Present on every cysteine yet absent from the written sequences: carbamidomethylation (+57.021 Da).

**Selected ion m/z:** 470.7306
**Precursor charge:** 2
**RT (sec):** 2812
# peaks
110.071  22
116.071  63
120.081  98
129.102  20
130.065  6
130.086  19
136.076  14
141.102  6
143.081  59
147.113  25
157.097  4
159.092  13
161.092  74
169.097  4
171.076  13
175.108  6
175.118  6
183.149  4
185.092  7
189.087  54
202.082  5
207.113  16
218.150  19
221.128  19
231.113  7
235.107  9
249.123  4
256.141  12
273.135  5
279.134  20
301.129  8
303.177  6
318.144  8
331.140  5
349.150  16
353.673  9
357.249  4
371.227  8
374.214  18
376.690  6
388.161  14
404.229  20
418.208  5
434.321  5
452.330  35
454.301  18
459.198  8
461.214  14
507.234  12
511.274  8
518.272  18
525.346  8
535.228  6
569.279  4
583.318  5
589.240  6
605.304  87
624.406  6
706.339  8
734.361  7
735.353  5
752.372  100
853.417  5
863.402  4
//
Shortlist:
1. STFSNWAK 99%
Modifications: none; Chemical formula: C43H61N11O13; Monoisotopic mass: 939.4450 Da; Explained intensity: 63%; Bond coverage: 7 of 7; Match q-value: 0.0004; Source protein: D-arabinono-1,4-lactone oxidase (A0A0F7SXS5); Location: 30-37; Protein's organism: Phaffia rhodozyma; Residues the ladder does not order: none
Fragment ions: 147.113 -> y1, 218.150 -> y2, 404.229 -> y3, 518.272 -> y4, 605.304 -> y5, 752.372 -> y6, 376.690 -> y6++, 853.417 -> y7, 189.087 -> b2, 129.102 -> y1-H2O, 130.086 -> y1-NH3, 734.361 -> y6-H2O, 418.208 -> y7-H2O++, 171.076 -> b2-H2O, 318.144 -> b3-H2O, 161.092 -> a2, 202.082 -> SN internal, 207.113 -> FS-CO internal, 221.128 -> TF-CO internal, 231.113 -> TF-H2O internal, 235.107 -> FS internal, 249.123 -> TF internal, 273.135 -> NW-CO internal, 301.129 -> NW internal, 331.140 -> FSN-H2O internal, 349.150 -> FSN internal, 388.161 -> SNW internal, 459.198 -> SNWA internal, 535.228 -> FSNW internal, 120.081 -> immonium F, 159.092 -> immonium W

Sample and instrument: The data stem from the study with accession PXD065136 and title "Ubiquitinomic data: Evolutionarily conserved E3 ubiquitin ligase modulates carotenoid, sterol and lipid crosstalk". The origin of the sample is Phaffia rhodozyma. Experimental condition: strain: CBS 6938; material: cells; time: 12 h culture; extract: K-ε-GG ubiquitin remnant peptide enrichment. Peptides were generated by digestion with trypsin. Acquisition details: instrument Q Exactive HF-X, fragmentation HCD.